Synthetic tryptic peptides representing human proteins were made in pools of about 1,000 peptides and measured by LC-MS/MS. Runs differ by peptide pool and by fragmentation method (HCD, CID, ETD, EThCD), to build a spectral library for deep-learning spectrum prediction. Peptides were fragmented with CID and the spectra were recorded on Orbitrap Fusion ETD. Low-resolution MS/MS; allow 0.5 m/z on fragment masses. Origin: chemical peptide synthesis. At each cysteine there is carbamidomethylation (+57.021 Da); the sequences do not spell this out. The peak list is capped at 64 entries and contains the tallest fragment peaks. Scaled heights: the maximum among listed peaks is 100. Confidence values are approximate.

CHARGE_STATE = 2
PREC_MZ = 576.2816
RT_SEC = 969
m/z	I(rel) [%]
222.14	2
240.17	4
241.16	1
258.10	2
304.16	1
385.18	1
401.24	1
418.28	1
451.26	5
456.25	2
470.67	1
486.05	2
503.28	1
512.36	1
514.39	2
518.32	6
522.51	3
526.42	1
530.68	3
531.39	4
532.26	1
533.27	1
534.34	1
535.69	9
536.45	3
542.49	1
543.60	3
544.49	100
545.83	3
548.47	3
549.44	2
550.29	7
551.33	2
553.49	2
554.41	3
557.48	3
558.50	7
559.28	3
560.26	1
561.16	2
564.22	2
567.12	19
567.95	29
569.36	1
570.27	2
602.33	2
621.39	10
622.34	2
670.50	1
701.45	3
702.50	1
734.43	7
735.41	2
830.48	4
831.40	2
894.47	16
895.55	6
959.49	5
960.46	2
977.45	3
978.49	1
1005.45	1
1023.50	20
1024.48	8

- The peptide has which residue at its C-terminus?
  Arginine, i.e. R.

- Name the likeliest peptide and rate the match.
  KECLAVM[+15.9949]ER
ID confidence: 99%

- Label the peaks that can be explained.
  y(3) (451.26), y(4) (550.29), y(5) (621.39), y(6) (734.43), y(7) (894.47), y(8) (1023.50), b(4) (531.39), b(5) (602.33), b(6) (701.45), b(8) (977.45), b(2)-H2O (240.17), b(7)-H2O (830.48), b(8)-H2O (959.49), precursor-H2O 2+ (567.12), y(4) iso1 (551.33), y(5) iso1 (622.34), b(6) iso1 (702.50), y(6) iso1 (735.41), y(7) iso1 (895.55), b(8) iso1 (978.49), y(8) iso1 (1024.48)

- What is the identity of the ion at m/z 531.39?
  Peak at m/z 531.39, assigned b(4): the first 4 residues (KECL), charge 1+.